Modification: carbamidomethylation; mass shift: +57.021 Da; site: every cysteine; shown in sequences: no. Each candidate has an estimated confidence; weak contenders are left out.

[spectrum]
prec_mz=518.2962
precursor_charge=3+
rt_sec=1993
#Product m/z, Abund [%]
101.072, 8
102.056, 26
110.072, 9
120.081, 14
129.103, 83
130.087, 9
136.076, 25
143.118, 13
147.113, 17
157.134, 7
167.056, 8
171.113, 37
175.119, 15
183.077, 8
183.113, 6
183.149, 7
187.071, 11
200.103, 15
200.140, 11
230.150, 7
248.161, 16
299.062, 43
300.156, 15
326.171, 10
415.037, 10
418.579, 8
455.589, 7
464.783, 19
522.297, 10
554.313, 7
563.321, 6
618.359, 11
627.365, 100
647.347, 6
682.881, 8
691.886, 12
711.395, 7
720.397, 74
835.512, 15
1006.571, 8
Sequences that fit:
1. IGEPIDERGPIKTK (prob. 0.99)
Chemical formula: C68H117N19O22; Monoisotopic mass: 1551.8621 Da; Matched intensity: 68%; Protein: ATP synthase F(1) complex subunit beta, mitochondrial (ATP5F1B, P06576); Species: Homo sapiens; Measured neutral mass: 1551.867 Da; Residues whose order the peaks leave open: P4-I5, E7-K12
Labelled peaks: imm(E) at 102.056, y1-H2O at 129.103, y1-NH3 at 130.087, a2 at 143.118, y1 at 147.113, b2 at 171.113, internal GE at 187.071, y2-H2O at 230.150, y2 at 248.161, b3 at 300.156, internal PID at 326.171, y11 3+ at 418.579, y8 2+ at 464.783, y9 2+ at 522.297, y11-H2O 2+ at 618.359, y11 2+ at 627.365, y12-H2O 2+ at 682.881, y12 2+ at 691.886, y13-H2O 2+ at 711.395, y13 2+ at 720.397

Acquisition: Origin (species): Homo sapiens. The sample: strain: K562; material: nuclear fraction; extract: total protein; method: nanoLC-MS/MS Q Exactive Plus, data-dependent. Peptide fragmentation: HCD.